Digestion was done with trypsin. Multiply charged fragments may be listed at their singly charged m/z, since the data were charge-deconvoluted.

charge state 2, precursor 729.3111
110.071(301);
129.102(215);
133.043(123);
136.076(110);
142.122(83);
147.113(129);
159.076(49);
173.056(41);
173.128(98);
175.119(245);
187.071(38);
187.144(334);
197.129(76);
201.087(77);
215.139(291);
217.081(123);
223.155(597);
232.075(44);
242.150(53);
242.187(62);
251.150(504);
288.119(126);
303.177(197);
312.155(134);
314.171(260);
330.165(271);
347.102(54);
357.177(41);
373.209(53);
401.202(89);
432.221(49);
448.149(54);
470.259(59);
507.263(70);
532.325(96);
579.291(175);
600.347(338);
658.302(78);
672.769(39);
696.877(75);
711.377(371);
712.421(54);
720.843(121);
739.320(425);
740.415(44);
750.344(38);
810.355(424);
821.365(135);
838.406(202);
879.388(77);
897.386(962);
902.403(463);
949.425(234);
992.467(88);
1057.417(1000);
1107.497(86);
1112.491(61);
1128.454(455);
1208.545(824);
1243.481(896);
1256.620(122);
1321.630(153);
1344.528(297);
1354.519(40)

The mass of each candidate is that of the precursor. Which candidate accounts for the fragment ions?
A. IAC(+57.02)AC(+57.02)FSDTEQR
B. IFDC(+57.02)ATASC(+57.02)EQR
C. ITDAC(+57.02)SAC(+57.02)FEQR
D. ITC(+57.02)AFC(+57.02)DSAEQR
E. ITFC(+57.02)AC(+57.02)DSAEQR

The answer is C. How many b and y ions does each candidate match? 5 for A, 5 for B, 15 for C, 7 for D and 7 for E.

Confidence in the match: 0.99
What each peak is: imm C(cam) at 133.043, internal-SA at 159.076, y1 at 175.119, internal-DA at 187.071, a2 at 187.144, b2-H2O at 197.129, b2 at 215.139, internal-TD at 217.081, internal-AC(+57.02) at 232.075, internal-TDA at 288.119, y2 at 303.177, b3-H2O at 312.155, b3 at 330.165, internal-DAC(+57.02) at 347.102, a4 at 373.209, b4 at 401.202, y3 at 432.221, internal-TDAC(+57.02) at 448.149, y4 at 579.291, y11(2+) at 672.769, y5 at 739.320, y6 at 810.355, y7 at 897.386, y8 at 1057.417, y9 at 1128.454, y10 at 1243.481, y11 at 1344.528